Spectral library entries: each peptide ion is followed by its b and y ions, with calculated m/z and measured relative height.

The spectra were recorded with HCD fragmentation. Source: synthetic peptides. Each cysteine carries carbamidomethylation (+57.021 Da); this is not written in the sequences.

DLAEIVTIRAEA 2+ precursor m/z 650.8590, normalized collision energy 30
BEGIN PEAKS
(300.155, 33) <b(3)>
(429.198, 36) <b(4)>
(446.236, 17) <y(4)>
(541.814, 1) <b(10)++>
(542.282, 11) <b(5)>
(559.320, 17) <y(5)>
(641.350, 3) <b(6)>
(660.367, 67) <y(6)>
(742.398, 2) <b(7)>
(759.436, 100) <y(7)>
(872.520, 60) <y(8)>
(1001.563, 32) <y(9)>
(1011.583, 5) <b(9)>
(1082.620, 2) <b(10)>
END PEAKS

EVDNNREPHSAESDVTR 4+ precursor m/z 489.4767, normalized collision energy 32
BEGIN PEAKS
(138.587, 1) <y(2)++>
(175.119, 20) <y(1)>
(188.121, 6) <y(3)++>
(229.118, 1) <b(2)>
(245.635, 1) <y(4)++>
(276.167, 100) <y(2)>
(289.151, 1) <y(5)++>
(375.235, 74) <y(3)>
(490.262, 34) <y(4)>
(499.906, 2) <y(13)+++>
(501.236, 3) <y(9)++>
(537.921, 7) <y(14)+++>
(546.247, 2) <b(9)++>
(549.762, 7) <y(10)++>
(576.263, 34) <y(15)+++>
(577.294, 24) <y(5)>
(609.286, 8) <y(16)+++>
(728.332, 2) <b(6)>
(749.356, 1) <y(13)++>
(777.374, 8) <y(7)>
(790.832, 3) <b(14)++>
(840.366, 7) <b(15)++>
(863.891, 1) <y(15)++>
(864.406, 14) <y(8)>
END PEAKS

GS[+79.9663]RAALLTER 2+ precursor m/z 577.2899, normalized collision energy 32
BEGIN PEAKS
(175.119, 96) <y(1)>
(304.162, 7) <y(2)>
(405.209, 15) <y(3)>
(465.280, 13) <y(8)++>
(518.293, 34) <y(4)>
(631.377, 26) <y(5)>
(702.414, 33) <y(6)>
(773.452, 100) <y(7)>
END PEAKS

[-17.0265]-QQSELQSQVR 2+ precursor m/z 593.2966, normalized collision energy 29
BEGIN PEAKS
(175.119, 30) <y(1)>
(240.098, 28) <b(2)>
(274.187, 17) <y(2)>
(327.130, 33) <b(3)>
(365.714, 4) <y(6)++>
(402.246, 15) <y(3)>
(456.173, 42) <b(4)>
(473.751, 3) <y(8)++>
(489.278, 90) <y(4)>
(569.257, 14) <b(5)>
(617.337, 100) <y(5)>
(730.421, 69) <y(6)>
(784.347, 3) <b(7)>
(859.463, 14) <y(7)>
(946.495, 13) <y(8)>
(1011.474, 3) <b(9)>
END PEAKS

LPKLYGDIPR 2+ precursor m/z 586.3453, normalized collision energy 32
BEGIN PEAKS
(175.119, 16) <y(1)>
(211.144, 18) <b(2)>
(272.172, 8) <y(2)>
(339.239, 23) <b(3)>
(385.256, 29) <y(3)>
(452.323, 17) <b(4)>
(481.277, 32) <y(8)++>
(500.283, 4) <y(4)>
(529.803, 100) <y(9)++>
(557.304, 26) <y(5)>
(615.386, 3) <b(5)>
(720.367, 61) <y(6)>
(787.435, 7) <b(7)>
(833.452, 64) <y(7)>
(961.547, 28) <y(8)>
(1058.599, 12) <y(9)>
END PEAKS

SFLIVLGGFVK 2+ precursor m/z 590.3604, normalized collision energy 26
BEGIN PEAKS
(147.113, 5) <y(1)>
(235.108, 60) <b(2)>
(246.181, 3) <y(2)>
(348.192, 72) <b(3)>
(393.250, 2) <y(3)>
(416.768, 2) <y(8)++>
(450.271, 7) <y(4)>
(461.276, 25) <b(4)>
(473.310, 8) <y(9)++>
(507.293, 47) <y(5)>
(560.344, 17) <b(5)>
(620.377, 48) <y(6)>
(673.428, 5) <b(6)>
(719.445, 100) <y(7)>
(730.450, 1) <b(7)>
(832.529, 70) <y(8)>
(945.613, 48) <y(9)>
(1033.608, 1) <b(10)>
END PEAKS

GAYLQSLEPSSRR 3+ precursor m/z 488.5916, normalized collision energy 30
BEGIN PEAKS
(129.066, 5) <b(2)>
(175.119, 6) <y(1)>
(292.129, 22) <b(3)>
(301.672, 15) <y(5)++>
(366.193, 4) <y(6)++>
(405.213, 5) <b(4)>
(422.735, 7) <y(7)++>
(466.251, 45) <y(8)++>
(530.281, 100) <y(9)++>
(586.823, 87) <y(10)++>
(602.337, 10) <y(5)>
(668.354, 50) <y(11)++>
(731.379, 2) <y(6)>
END PEAKS

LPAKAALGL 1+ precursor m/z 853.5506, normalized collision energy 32
BEGIN PEAKS
(211.144, 18) <b(2)>
(282.181, 17) <b(3)>
(410.276, 36) <b(4)>
(481.313, 47) <b(5)>
(552.350, 100) <b(6)>
(572.377, 12) <y(6)>
(665.434, 95) <b(7)>
(722.456, 27) <b(8)>
(740.466, 18) <y(8)>
END PEAKS

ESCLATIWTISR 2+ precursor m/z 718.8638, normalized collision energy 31
BEGIN PEAKS
(175.119, 9) <y(1)>
(217.082, 3) <b(2)>
(262.151, 16) <y(2)>
(375.235, 10) <y(3)>
(377.113, 25) <b(3)>
(476.283, 29) <y(4)>
(490.197, 6) <b(4)>
(561.234, 3) <b(5)>
(610.826, 1) <y(10)++>
(662.362, 83) <y(5)>
(775.446, 40) <y(6)>
(876.494, 95) <y(7)>
(947.531, 100) <y(8)>
(1060.615, 31) <y(9)>
(1220.646, 6) <y(10)>
END PEAKS

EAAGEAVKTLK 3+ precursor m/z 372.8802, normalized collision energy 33
BEGIN PEAKS
(147.113, 58) <y(1)>
(201.087, 13) <b(2)>
(260.197, 22) <y(2)>
(294.708, 5) <y(5)++>
(329.146, 15) <b(4)>
(330.226, 30) <y(6)++>
(361.245, 48) <y(3)>
(394.747, 10) <y(7)++>
(423.258, 73) <y(8)++>
(458.777, 30) <y(9)++>
(489.340, 60) <y(4)>
(588.408, 50) <y(5)>
(659.445, 100) <y(6)>
(788.488, 13) <y(7)>
(845.509, 26) <y(8)>
END PEAKS

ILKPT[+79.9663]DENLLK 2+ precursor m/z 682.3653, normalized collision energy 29
BEGIN PEAKS
(147.113, 22) <y(1)>
(227.175, 26) <b(2)>
(260.197, 15) <y(2)>
(355.270, 10) <b(3)>
(373.281, 4) <y(3)>
(487.324, 6) <y(4)>
(496.228, 6) <b(8)++>
(505.234, 9) <y(8)++>
(552.770, 2) <b(9)++>
(569.281, 100) <y(9)++>
(616.366, 16) <y(5)>
(625.823, 22) <y(10)++>
(731.393, 17) <y(6)>
(748.364, 7) <b(6)>
(877.407, 3) <b(7)>
(991.450, 19) <b(8)>
(1009.460, 74) <y(8)>
(1104.534, 11) <b(9)>
(1137.555, 15) <y(9)>
(1217.618, 5) <b(10)>
END PEAKS

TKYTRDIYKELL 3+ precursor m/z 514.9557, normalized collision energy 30
BEGIN PEAKS
(132.102, 19) <y(1)>
(230.150, 16) <b(2)>
(245.186, 12) <y(2)>
(325.685, 2) <b(5)++>
(374.229, 2) <y(3)>
(383.198, 4) <b(6)++>
(393.213, 3) <b(3)>
(439.740, 1) <b(7)++>
(502.324, 3) <y(4)>
(521.272, 4) <b(8)++>
(575.827, 12) <y(9)++>
(585.319, 5) <b(9)++>
(649.841, 16) <b(10)++>
(657.359, 100) <y(10)++>
(665.387, 3) <y(5)>
(706.383, 7) <b(11)++>
(721.406, 8) <y(11)++>
(878.473, 1) <b(7)>
(1041.536, 2) <b(8)>
END PEAKS